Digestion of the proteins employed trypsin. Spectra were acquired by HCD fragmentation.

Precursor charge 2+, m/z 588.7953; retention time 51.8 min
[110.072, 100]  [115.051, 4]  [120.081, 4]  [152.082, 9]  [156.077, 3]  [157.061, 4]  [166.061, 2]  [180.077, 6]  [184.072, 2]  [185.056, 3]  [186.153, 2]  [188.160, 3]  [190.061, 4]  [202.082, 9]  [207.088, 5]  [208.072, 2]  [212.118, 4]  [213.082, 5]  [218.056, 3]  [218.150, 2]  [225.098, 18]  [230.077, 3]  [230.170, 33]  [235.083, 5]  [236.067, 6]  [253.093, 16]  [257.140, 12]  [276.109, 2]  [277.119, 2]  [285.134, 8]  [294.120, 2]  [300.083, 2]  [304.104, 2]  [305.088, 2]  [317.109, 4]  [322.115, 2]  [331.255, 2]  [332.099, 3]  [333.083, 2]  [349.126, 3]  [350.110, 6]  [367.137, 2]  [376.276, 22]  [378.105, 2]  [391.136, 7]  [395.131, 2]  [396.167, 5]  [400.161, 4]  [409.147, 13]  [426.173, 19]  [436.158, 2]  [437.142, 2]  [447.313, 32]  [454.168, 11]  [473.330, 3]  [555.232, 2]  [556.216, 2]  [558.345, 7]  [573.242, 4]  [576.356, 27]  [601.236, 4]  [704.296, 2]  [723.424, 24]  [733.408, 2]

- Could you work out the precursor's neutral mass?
  1175.576 Da, i.e. (m/z − 1.00728) × 2.

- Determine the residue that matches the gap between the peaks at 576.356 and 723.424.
  The observed gap, 147.068, agrees with the residue mass of phenylalanine (F), 147.068.

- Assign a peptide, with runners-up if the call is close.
  SNDHFEAK(+229.16)
P(correct): 99%
Runners-up: none found

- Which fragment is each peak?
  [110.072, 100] [H immonium]  [115.051, 4] [?]  [120.081, 4] [F immonium]  [152.082, 9] [?]  [156.077, 3] [?]  [157.061, 4] [?]  [166.061, 2] [?]  [180.077, 6] [?]  [184.072, 2] [b2-H2O]  [185.056, 3] [b2-NH3]  [186.153, 2] [?]  [188.160, 3] [?]  [190.061, 4] [?]  [202.082, 9] [b2]  [207.088, 5] [?]  [208.072, 2] [?]  [212.118, 4] [?]  [213.082, 5] [?]  [218.056, 3] [?]  [218.150, 2] [?]  [225.098, 18] [DH-CO internal]  [230.077, 3] [ND internal]  [230.170, 33] [tag ion]  [235.083, 5] [?]  [236.067, 6] [?]  [253.093, 16] [DH internal]  [257.140, 12] [HF-CO internal]  [276.109, 2] [?]  [277.119, 2] [FE internal]  [285.134, 8] [HF internal]  [294.120, 2] [?]  [300.083, 2] [b3-NH3]  [304.104, 2] [?]  [305.088, 2] [?]  [317.109, 4] [b3]  [322.115, 2] [?]  [331.255, 2] [?]  [332.099, 3] [?]  [333.083, 2] [?]  [349.126, 3] [?]  [350.110, 6] [?]  [367.137, 2] [NDH internal]  [376.276, 22] [y1]  [378.105, 2] [?]  [391.136, 7] [?]  [395.131, 2] [?]  [396.167, 5] [?]  [400.161, 4] [DHF internal]  [409.147, 13] [?]  [426.173, 19] [a4]  [436.158, 2] [b4-H2O]  [437.142, 2] [b4-NH3]  [447.313, 32] [y2]  [454.168, 11] [b4]  [473.330, 3] [?]  [555.232, 2] [?]  [556.216, 2] [?]  [558.345, 7] [y3-H2O]  [573.242, 4] [a5]  [576.356, 27] [y3]  [601.236, 4] [b5]  [704.296, 2] [?]  [723.424, 24] [y4]  [733.408, 2] [?]

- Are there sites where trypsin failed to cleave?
  No site was missed.

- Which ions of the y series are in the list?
  y1, y2, y3 and y4.